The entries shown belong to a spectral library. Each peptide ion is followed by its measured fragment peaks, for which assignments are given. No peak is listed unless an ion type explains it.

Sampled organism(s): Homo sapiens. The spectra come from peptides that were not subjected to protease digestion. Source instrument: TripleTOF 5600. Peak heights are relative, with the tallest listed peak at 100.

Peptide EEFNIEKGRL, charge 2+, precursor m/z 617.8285
120.080 7 Imm-F
259.091 7 b2
345.227 6 y3
473.320 17 y4
602.360 31 y5
715.445 17 y6
829.482 19 y7
959.544 4 y8-NH3
976.561 17 y8
1105.616 13 y9
1234.640 100 parent
Probability: 0.99

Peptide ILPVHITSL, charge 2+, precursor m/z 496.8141
86.098 63 Imm-L/I
110.071 15 Imm-H
132.103 5 y1
199.179 100 a2
219.132 22 y2
227.174 50 b2
334.186 48 PVH internal
433.263 4 y4
447.271 32 LPVH internal
548.313 13 PVHIT internal
560.360 3 b5
570.321 16 y5
635.343 11 PVHITS internal
748.432 6 y7-H2O
766.447 50 y7
774.483 3 b7
879.531 5 y8
992.606 15 parent
Probability: 0.99

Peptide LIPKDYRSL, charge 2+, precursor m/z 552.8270
86.099 8 Imm-L/I
199.181 13 a2
226.155 3 PK internal
227.177 4 b2
391.212 3 y6 2+
496.288 2 y8 2+
504.249 1 PKDY internal
538.297 15 y4
653.329 13 y5
781.421 8 y6
861.439 2 y7-NH3
878.478 100 y7
991.574 2 y8
Probability: 0.99

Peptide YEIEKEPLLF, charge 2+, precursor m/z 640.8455
70.067 32 Imm-P
86.097 73 Imm-L/I
136.075 100 Imm-Y
166.088 51 y1
265.117 71 a2
279.175 15 y2
293.115 41 b2
406.197 17 b3
489.310 15 y4
728.434 16 y6-H2O
746.444 14 y6
774.357 18 b6-H2O
792.376 19 b6
988.574 22 y8
1002.520 52 b8
Probability: 0.99

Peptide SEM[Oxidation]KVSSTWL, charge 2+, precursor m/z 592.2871
132.101 5 y1
159.093 100 Imm-W
189.086 10 a2
217.082 9 b2
318.186 14 y2
364.121 5 b3
517.724 6 b9-H2O 2+
526.737 7 b9 2+
573.266 7 b5-H2O
678.312 7 b6
820.462 8 y7
848.374 5 b8-H2O
866.396 6 b8
967.487 4 y8
1052.475 15 b9
1183.566 13 parent
Probability: 0.99

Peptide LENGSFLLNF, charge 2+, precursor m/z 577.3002
86.099 100 Imm-L/I
120.082 63 Imm-F
166.087 52 y1
215.139 28 a2
227.176 15 LL internal
228.135 32 LN internal
241.091 26 NGS-H2O internal
243.131 25 b2
259.102 11 NGS internal
263.102 65 y2-NH3
280.130 68 y2
376.185 19 y3-NH3
405.214 11 GSFL internal
483.222 14 b5-H2O
484.211 18 b5-NH3
501.237 22 b5
620.300 14 a6
630.293 41 b6-H2O
631.271 22 b6-NH3
648.294 36 b6
743.376 23 b7-H2O
744.361 34 b7-NH3
761.384 63 b7
856.446 10 b8-H2O
874.461 13 b8
988.504 14 b9
Probability: 0.99